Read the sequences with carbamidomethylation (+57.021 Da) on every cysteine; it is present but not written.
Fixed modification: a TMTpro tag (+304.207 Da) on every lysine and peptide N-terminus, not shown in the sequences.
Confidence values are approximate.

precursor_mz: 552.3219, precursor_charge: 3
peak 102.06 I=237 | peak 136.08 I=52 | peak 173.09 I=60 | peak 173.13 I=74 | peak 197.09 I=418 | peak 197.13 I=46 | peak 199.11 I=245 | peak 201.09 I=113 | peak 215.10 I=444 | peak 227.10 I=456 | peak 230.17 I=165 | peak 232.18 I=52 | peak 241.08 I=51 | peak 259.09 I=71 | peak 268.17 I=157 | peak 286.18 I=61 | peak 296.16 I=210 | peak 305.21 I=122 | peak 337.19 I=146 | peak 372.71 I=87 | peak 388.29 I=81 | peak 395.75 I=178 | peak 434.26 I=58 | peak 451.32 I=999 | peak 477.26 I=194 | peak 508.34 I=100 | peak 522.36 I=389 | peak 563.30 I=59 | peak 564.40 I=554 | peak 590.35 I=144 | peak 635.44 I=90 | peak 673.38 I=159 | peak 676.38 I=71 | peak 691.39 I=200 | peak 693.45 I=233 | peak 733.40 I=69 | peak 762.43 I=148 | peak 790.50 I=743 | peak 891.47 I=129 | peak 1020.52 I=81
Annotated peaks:
immonium E 102.06
internal-LTA-H2O 268.17
internal-LTA 286.18
cleaved tag 305.21
y1 451.32
b2 477.26
y2 522.36
b3 590.35
y3 635.44
b4-H2O 673.38
b4 691.39
b5 762.43
b6 891.47
b7 1020.52
Best candidate: GDLTAEELAK (99%)
Mods: only the fixed ones
Molecular formula: C60[13C]14H125N13[15N]4O24
Mass error: +0.3 ppm
Matched intensity: 39%
Order not shown by the fragments: G1-D2

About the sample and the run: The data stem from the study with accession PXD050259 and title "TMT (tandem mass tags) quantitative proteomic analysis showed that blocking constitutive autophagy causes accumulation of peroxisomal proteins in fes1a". The biological material was derived from Arabidopsis thaliana. Sample conditions: material: seedlings; medium: MS solid medium. The proteins had been digested by trypsin. The mass spectrometer used was Q Exactive HF, with HCD as the fragmentation method.